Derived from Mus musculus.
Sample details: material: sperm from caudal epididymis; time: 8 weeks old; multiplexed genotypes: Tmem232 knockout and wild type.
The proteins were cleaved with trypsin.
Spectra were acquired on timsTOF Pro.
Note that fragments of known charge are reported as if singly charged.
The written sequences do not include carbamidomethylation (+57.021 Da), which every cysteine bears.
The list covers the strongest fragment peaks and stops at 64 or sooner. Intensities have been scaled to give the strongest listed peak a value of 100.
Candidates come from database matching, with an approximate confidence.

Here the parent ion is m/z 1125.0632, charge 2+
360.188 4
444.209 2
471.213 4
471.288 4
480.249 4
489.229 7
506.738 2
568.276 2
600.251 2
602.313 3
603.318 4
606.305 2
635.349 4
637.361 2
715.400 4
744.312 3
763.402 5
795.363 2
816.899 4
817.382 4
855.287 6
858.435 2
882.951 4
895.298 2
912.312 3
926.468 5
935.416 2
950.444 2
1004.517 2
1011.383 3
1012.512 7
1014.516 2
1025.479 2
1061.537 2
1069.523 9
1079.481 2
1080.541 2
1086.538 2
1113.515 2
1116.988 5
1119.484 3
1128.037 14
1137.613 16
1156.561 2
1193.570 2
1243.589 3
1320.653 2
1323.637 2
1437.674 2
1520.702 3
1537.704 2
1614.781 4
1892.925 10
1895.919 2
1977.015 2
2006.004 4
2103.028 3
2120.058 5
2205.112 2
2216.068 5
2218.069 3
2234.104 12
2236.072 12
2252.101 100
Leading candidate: LLSEYTENYPIYQSYLPR (0.90)
Modified residues: none
Precursor error: +3.0 ppm
Bonds covered: 6 of 17
Peak identities: [(606.31, "b(5)"), (635.35, "y(5)"), (763.40, "y(6)"), (926.47, "y(7)"), (950.44, "b(8)"), (1113.52, "b(9)"), (1323.64, "b(11)"), (1614.78, "b(13)")]